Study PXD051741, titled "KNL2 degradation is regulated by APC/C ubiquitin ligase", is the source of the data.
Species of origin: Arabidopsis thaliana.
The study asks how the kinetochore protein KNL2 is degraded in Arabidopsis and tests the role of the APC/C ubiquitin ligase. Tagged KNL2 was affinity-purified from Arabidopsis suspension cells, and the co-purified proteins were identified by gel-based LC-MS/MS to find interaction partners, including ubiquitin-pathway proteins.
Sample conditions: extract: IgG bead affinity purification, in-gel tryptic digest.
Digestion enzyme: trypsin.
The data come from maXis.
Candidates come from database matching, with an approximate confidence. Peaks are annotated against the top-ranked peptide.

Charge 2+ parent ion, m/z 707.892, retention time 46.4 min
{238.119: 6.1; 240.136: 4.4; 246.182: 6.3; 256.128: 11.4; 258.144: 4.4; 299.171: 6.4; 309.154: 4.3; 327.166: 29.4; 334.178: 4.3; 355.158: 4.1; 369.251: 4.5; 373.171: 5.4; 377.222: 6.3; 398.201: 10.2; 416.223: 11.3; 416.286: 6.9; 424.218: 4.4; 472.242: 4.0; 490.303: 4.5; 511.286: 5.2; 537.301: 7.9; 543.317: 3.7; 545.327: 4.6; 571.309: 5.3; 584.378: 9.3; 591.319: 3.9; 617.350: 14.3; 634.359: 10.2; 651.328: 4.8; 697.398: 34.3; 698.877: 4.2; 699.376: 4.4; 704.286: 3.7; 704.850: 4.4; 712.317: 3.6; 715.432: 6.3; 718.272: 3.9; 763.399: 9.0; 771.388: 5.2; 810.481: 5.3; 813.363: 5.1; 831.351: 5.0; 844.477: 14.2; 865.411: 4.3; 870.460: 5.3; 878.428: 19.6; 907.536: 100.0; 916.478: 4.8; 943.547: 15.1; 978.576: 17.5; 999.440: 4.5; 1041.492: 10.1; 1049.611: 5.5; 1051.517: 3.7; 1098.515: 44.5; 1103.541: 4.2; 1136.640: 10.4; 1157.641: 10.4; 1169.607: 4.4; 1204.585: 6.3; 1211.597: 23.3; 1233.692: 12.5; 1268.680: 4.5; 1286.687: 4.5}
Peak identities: y2 +VK = 246.182, y4 +GI = 416.286, y5 +E = 545.327, y7 +AV = 715.432, y8 +E = 844.477, y9 +V = 943.547, y11 +DV = 1157.641, y12 +E = 1286.687, b2 +KE = 258.144, b3 +D = 373.171, b4 +V = 472.242, b5 +V = 571.309, b7 +EA = 771.388, b8 +V = 870.460, b11 +EGI = 1169.607, b12 +V = 1268.680, b2-H2O = 240.136, b3-H2O = 355.158, a5 = 543.317, precursor-NH3^2+ = 699.376
Rank 1: KEDVVEAVEGIVK - 99%
Theoretical neutral mass: 1413.7715 Da
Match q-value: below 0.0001
Observed mass: 1413.769 Da